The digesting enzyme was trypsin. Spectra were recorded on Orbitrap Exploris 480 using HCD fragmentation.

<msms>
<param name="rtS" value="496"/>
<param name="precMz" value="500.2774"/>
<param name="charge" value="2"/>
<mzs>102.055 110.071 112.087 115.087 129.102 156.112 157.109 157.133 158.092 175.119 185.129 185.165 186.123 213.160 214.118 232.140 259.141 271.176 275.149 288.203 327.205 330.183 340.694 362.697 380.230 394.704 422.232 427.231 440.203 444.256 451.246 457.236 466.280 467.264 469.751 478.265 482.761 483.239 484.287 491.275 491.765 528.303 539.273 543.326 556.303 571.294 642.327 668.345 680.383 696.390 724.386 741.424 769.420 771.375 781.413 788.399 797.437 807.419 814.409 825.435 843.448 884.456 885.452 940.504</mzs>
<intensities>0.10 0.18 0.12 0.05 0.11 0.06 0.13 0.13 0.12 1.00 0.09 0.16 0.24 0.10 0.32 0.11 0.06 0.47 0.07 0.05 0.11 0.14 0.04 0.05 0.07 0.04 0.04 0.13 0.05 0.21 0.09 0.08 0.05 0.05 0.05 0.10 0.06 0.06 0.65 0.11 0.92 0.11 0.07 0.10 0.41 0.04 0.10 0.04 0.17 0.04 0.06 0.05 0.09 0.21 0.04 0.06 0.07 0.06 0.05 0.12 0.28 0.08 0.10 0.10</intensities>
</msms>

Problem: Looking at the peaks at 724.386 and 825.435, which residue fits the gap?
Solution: A gap of 101.049 fits threonine (T), residue mass 101.048.

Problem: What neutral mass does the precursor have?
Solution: By the relation M = (m/z − 1.00728) × 2, M is 998.540 Da.

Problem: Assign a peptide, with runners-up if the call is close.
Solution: RYHVPATR - 99%

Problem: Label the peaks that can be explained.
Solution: 175.119 (y1), 444.256 (y4), 543.326 (y5), 680.383 (y6), 340.694 (y6²⁺), 843.448 (y7), 422.232 (y7²⁺), 457.236 (b3), 556.303 (b4), 724.386 (b6), 362.697 (b6²⁺), 825.435 (b7), 157.109 (y1-H2O), 158.092 (y1-NH3), 259.141 (y2-NH3), 330.183 (y3-NH3), 427.231 (y4-NH3), 214.118 (y4-NH3²⁺), 440.203 (b3-NH3), 539.273 (b4-NH3), 807.419 (b7-H2O), 528.303 (a4), 696.390 (a6), 797.437 (a7), 491.275 (precursor-H2O²⁺), 491.765 (precursor-NH3²⁺), 110.071 (imm. H), 112.087 (imm. R-NH3)